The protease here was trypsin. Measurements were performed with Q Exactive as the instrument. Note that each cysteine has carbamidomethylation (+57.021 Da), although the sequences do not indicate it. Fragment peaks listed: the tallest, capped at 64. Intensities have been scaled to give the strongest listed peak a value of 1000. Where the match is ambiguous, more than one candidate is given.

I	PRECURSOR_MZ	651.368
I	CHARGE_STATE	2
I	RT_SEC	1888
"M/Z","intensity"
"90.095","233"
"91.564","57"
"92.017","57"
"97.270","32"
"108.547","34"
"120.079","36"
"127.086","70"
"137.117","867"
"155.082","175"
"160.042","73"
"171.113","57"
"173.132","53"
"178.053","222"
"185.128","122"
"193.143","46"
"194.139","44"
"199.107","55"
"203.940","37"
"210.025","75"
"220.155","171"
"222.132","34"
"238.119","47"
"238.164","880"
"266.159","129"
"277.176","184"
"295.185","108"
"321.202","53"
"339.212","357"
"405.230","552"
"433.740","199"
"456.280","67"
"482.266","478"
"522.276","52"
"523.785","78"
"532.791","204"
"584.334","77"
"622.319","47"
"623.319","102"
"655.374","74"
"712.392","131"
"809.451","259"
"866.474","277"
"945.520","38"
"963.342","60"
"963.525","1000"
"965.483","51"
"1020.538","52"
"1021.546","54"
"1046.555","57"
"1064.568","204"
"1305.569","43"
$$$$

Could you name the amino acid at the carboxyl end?
Residue: arginine (R).

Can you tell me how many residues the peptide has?
13 residues long.

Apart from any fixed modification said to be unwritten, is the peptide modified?
Yes. Modification entry: a heavy SILAC label on K2 and a heavy SILAC label on R13.

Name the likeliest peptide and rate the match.
TK[Label:13C(6)15N(2)]TPGPGAQSALR[Label:13C(6)15N(4)]
Confidence: 0.99

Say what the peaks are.
185.128 [y_1] | 456.280 [y_4] | 584.334 [y_5] | 655.374 [y_6] | 712.392 [y_7] | 809.451 [y_8] | 405.230 [y_8++] | 866.474 [y_9] | 433.740 [y_9++] | 963.525 [y_10] | 482.266 [y_10++] | 1064.568 [y_11] | 532.791 [y_11++] | 238.164 [b_2] | 339.212 [b_3] | 945.520 [y_10-H2O] | 1046.555 [y_11-H2O] | 523.785 [y_11-H2O++] | 220.155 [b_2-H2O] | 321.202 [b_3-H2O] | 127.086 [internal PG-CO] | 155.082 [internal PG] | 171.113 [internal TP-CO] | 199.107 [internal TP]

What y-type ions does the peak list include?
y1, y4, y5, y6, y7, y8, y9, y10 and y11.

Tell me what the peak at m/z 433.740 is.
The ion observed at m/z 433.740 is y_9++. It represents the last 9 residues (GPGAQSALR), charge 2+.